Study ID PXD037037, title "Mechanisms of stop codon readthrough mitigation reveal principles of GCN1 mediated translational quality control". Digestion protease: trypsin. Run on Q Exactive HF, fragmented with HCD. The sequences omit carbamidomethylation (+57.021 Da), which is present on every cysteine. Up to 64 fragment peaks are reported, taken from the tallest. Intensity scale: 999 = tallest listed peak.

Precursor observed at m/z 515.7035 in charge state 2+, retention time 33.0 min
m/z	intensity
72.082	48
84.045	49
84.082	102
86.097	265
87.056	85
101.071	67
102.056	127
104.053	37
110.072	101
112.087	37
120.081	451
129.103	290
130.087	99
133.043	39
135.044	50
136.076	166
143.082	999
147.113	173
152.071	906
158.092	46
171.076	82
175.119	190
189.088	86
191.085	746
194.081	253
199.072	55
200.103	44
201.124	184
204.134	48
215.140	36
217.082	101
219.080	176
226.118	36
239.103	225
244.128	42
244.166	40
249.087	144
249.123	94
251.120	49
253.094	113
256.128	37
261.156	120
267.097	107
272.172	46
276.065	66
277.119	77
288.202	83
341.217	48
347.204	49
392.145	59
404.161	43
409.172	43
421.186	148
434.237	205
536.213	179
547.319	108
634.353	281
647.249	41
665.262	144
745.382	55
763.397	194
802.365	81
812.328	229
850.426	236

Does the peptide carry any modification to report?
No, there is none to report.

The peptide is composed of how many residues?
It contains 8 residues.

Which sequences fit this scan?
#1 SMFEDCNK - 0.99

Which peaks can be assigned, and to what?
84.045 -> E-H2O immonium | 84.082 -> K-NH3 immonium | 87.056 -> N immonium | 102.056 -> E immonium | 104.053 -> M immonium | 120.081 -> F immonium | 129.103 -> y1-H2O | 130.087 -> y1-NH3 | 133.043 -> C(cam) immonium | 147.113 -> y1 | 191.085 -> a2 | 219.080 -> b2 | 244.128 -> y2-NH3 | 261.156 -> y2 | 392.145 -> internal FED | 404.161 -> y3-NH3 | 421.186 -> y3 | 536.213 -> y4 | 647.249 -> y5-H2O | 665.262 -> y5 | 812.328 -> y6

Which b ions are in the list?
b2.